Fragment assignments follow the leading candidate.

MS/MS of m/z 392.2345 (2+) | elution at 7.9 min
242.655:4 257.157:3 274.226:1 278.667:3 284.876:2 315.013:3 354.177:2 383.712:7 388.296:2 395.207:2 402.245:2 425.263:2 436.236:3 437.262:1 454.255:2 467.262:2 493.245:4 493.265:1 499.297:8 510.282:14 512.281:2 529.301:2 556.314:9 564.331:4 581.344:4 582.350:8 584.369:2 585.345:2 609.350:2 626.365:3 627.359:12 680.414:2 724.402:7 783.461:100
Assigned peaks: {"257.157": "y2-NH3", "278.667": "y6 2+", "402.245": "y4", "436.236": "b5-NH3", "493.245": "b6-NH3", "499.297": "y5", "510.282": "b6", "556.314": "y6", "609.350": "b7", "627.359": "y7", "783.461": "p"}
Proposed peptide: RAGPAGVR (99%)
Calculated mass: 782.4511 Da
Error: +4.2 ppm
Share of listed intensity explained: 70%
Cleavages seen: 6 of 7
From protein: TonB-dependent outer membrane receptor (CCNA_01155, A0A0H3C8S1)
Residues: 130-137
Species: Caulobacter vibrioides

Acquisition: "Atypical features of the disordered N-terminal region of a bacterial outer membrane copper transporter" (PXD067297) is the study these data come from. The biological source of the sample is Caulobacter vibrioides NA1000. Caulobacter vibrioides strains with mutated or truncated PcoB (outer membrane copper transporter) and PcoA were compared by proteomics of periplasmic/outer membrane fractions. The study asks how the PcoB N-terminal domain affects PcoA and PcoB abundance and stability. Recorded for this sample: strain: NA1000; medium: PYE. The sample was digested using trypsin. Instrument | timsTOF Pro.